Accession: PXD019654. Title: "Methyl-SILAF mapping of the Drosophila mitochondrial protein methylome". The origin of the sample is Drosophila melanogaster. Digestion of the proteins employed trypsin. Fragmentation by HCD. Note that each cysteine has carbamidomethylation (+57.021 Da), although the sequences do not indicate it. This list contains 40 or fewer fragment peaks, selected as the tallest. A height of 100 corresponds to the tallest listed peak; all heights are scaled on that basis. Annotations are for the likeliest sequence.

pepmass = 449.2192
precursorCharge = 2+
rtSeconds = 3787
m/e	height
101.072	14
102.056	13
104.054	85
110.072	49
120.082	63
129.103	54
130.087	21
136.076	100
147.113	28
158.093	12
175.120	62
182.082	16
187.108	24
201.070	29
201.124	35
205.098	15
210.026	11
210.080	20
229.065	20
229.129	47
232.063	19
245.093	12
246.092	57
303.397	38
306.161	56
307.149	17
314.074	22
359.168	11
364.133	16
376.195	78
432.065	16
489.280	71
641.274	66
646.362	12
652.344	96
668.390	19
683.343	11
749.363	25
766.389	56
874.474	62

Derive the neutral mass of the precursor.
Subtract 1.00728 from the m/z and multiply the result by 2: 896.424 Da.

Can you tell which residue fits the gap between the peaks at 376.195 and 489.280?
That is a gap of 113.085, so it matches leucine or isoleucine (L/I) (residue mass 113.084).

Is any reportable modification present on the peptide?
No modification to report.

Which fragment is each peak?
y_1+ +R at 175.120, y_3+ +SN at 376.195, y_4+ +L at 489.280, y_5+ +Y at 652.344, y_6+ +N at 766.389, b_2+ +MN at 246.092, y_1-NH3+ at 158.093, y_3-NH3+ at 359.168, y_6-NH3+ at 749.363, b_2-NH3+ at 229.065, internal LS at 201.124, imm M at 104.054, imm Y at 136.076

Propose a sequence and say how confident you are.
MNYLSNR [99%]

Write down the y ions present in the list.
y1, y3, y4, y5 and y6.